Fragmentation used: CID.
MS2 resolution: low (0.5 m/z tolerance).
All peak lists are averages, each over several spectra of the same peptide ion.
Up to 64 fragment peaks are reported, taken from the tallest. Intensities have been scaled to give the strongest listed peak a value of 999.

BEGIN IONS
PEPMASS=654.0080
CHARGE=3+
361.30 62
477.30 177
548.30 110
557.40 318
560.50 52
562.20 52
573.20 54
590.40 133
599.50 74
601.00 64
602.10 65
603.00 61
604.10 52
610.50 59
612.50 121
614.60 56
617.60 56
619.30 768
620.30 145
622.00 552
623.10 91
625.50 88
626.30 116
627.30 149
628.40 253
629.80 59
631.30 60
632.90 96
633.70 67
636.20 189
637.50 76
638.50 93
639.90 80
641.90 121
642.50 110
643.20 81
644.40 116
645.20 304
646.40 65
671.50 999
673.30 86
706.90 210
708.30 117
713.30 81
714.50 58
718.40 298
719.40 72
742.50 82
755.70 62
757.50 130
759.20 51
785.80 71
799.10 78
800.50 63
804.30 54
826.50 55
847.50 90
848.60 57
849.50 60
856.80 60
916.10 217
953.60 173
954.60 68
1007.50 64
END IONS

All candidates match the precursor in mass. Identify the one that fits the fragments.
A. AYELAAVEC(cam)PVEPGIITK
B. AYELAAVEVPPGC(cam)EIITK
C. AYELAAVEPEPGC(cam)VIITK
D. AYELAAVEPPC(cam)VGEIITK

Pick A, AYELAAVEC(cam)PVEPGIITK. Matched ions (b and y): 17 for A, 13 for B, 13 for C and 14 for D.

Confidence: 0.99
Fragment matches: 361.30 = y3, 477.30 = b4 or y9 2+, 548.30 = b5, 557.40 = y10 2+, 610.50 = y6-H2O, 619.30 = b6, 620.30 = b6 iso1, 622.00 = y11 2+, 628.40 = y6, 671.50 = y12 2+, 718.40 = b7, 719.40 = b7 iso1, 742.50 = y14 2+, 757.50 = y7, 799.10 = y15 2+, 800.50 = b15 2+, 847.50 = b8, 848.60 = b8 iso1, 953.60 = y9, 954.60 = y9 iso1, 1007.50 = b9